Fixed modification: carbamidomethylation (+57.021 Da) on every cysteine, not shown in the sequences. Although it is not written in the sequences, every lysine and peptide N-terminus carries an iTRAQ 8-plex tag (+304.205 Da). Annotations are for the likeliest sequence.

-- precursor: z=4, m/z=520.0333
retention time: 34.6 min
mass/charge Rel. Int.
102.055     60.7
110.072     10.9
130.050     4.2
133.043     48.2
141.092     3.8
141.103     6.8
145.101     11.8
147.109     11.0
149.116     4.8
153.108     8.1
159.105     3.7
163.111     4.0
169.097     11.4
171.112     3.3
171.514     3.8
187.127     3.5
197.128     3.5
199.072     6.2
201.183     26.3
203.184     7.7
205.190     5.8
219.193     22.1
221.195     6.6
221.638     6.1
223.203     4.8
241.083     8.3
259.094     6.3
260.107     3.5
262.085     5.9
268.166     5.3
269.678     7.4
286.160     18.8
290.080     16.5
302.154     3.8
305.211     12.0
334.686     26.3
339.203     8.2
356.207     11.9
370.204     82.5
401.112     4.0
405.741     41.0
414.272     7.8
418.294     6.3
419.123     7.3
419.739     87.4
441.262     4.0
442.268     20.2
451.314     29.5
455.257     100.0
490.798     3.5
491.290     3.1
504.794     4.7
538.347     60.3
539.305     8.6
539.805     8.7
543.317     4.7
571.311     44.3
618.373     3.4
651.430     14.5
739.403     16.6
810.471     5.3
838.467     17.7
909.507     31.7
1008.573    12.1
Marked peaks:
ion	m/z
y1	451.314
y2	538.347
y2(2+)	269.678
y3	651.430
b1	442.268
b1(2+)	221.638
b2	571.311
b2(2+)	286.160
b3(2+)	334.686
b4	739.403
b4(2+)	370.204
b5	838.467
b5(2+)	419.739
b6	909.507
b6(2+)	455.257
b7	1008.573
b7(2+)	504.794
a1	414.272
a2	543.317
a5	810.471
int. PA-CO	141.103
int. PA	169.097
int. AV	171.112
int. VC	260.107
int. CE-CO	262.085
int. PAV	268.166
int. CE	290.080
int. PAVA	339.203
int. CEE-H2O	401.112
int. CEE	419.123
immonium E	102.055
immonium H	110.072
immonium C(cam)	133.043
cleaved tag	305.211
Rank 1: HEPAVAVCEELSK
Confidence: good
Mods: only the fixed ones
Elemental formula: C76[13C]14H149N23[15N]2O28S
Monoisotopic mass: 2076.1135 Da
Mass error: -4.5 ppm
Intensity explained: 76%
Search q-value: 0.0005
Cleavage: one end was not made by the enzyme

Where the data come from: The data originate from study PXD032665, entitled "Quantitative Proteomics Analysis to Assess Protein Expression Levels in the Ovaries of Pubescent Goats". This sample is of Capra hircus origin. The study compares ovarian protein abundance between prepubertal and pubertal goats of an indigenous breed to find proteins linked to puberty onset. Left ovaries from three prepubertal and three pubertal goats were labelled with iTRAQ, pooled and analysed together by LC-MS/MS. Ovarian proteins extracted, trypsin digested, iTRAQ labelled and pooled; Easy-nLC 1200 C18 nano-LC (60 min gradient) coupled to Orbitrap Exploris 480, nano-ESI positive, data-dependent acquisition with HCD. Conditions of this sample: strain: Anhui white goat; material: ovary; itraq mix: prepubertal and pubertal ovaries. Enzymatic digestion was performed using trypsin.